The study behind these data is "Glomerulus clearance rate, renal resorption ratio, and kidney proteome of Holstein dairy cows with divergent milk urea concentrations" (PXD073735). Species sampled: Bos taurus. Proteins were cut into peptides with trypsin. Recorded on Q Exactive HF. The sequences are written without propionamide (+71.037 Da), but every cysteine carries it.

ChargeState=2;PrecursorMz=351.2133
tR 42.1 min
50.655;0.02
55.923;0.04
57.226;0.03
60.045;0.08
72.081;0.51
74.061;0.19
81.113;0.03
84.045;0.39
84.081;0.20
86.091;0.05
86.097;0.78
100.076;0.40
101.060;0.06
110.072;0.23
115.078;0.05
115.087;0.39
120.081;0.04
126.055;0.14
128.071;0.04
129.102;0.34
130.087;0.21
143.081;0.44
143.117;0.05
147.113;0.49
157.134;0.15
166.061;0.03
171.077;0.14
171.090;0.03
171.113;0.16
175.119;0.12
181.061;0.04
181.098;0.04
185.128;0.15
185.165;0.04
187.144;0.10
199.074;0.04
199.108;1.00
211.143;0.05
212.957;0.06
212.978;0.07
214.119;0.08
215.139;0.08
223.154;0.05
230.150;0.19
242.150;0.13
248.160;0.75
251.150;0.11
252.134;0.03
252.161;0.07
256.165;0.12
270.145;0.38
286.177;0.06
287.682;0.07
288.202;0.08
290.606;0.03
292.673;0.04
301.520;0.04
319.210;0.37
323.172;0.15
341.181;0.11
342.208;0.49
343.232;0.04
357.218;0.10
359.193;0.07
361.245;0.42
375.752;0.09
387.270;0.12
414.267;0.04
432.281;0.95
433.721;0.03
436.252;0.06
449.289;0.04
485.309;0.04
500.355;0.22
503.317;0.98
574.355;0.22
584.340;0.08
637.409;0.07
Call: [+27.9949]-VAAALTK (75%) / [+27.9949]-VAAAITK (15%)
Peak labels, assuming the first:
* 147.113 = y(1) +K
* 248.160 = y(2) +T
* 361.245 = y(3) +L
* 432.281 = y(4) +A
* 503.317 = y(5) +A
* 252.161 = y(5) 2+
* 574.355 = y(6) +A
* 287.682 = y(6) 2+
* 128.071 = b(1) +[+27.9949]-V
* 199.108 = b(2) +A
* 270.145 = b(3) +A
* 341.181 = b(4) +A
* 129.102 = y(1)-H2O
* 130.087 = y(1)-NH3
* 230.150 = y(2)-H2O
* 343.232 = y(3)-H2O
* 414.267 = y(4)-H2O
* 485.309 = y(5)-H2O
* 181.098 = b(2)-H2O
* 252.134 = b(3)-H2O
* 323.172 = b(4)-H2O
* 436.252 = b(5)-H2O
* 100.076 = a(1)
* 171.113 = a(2)
* 242.150 = a(3)
* 342.208 = precursor-H2O 2+
* 115.087 = AA-CO internal
* 143.081 = AA internal
* 157.134 = AL-CO internal
* 185.128 = AL internal
* 187.144 = LT-CO internal
* 214.119 = AAA internal
* 215.139 = LT internal
* 256.165 = AAL internal
* 286.177 = ALT internal
* 72.081 = V immonium
* 74.061 = T immonium
* 84.081 = K-NH3 immonium
* 86.097 = L/I immonium